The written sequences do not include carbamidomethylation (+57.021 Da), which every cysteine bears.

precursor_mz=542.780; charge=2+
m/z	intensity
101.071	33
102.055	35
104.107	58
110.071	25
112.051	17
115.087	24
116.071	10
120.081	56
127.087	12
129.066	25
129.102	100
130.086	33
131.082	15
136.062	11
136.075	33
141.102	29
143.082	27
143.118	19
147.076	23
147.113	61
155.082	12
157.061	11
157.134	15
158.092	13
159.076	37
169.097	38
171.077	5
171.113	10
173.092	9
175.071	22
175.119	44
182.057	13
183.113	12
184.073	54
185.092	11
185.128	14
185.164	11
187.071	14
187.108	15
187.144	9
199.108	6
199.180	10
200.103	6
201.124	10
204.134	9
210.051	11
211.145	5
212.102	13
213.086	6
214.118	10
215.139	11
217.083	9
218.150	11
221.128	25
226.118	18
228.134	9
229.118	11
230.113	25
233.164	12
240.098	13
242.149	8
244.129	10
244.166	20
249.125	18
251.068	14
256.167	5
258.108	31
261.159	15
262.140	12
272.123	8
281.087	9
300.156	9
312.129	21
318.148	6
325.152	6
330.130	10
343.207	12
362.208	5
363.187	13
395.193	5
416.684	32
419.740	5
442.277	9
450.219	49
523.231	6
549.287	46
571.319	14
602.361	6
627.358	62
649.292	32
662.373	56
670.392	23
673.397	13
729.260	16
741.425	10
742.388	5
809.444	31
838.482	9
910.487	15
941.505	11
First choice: SSTFLVSTDK
Est. probability: 99%
Other candidates: -
Mods: none | Formula: C47H77N11O18 | Theoretical neutral mass: 1083.5448 Da | Intensity explained: 30% | Cleavages seen: 8 of 9 | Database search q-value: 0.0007 | Protein: Coatomer subunit beta (D9Q98_000674, A0A9D4TYT5) | Precursor neutral mass: 1083.545 Da | Order taken from the database: none
Annotated peaks: 120.081: F immonium | 129.102: y1-H2O | 130.086: y1-NH3 | 147.076: a2 | 147.113: y1 | 157.061: b2-H2O | 175.071: b2 | 244.129: y2-H2O | 258.108: b3-H2O | 262.140: y2 | 362.208: int TFL | 363.187: y3 | 450.219: y4 | 549.287: y5 | 662.373: y6 | 809.444: y7 | 910.487: y8

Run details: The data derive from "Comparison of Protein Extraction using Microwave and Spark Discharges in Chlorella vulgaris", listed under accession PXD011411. Species: Chlorella vulgaris. Digestion was done with trypsin. The measurements used Q Exactive as the mass spectrometer and HCD for fragmentation.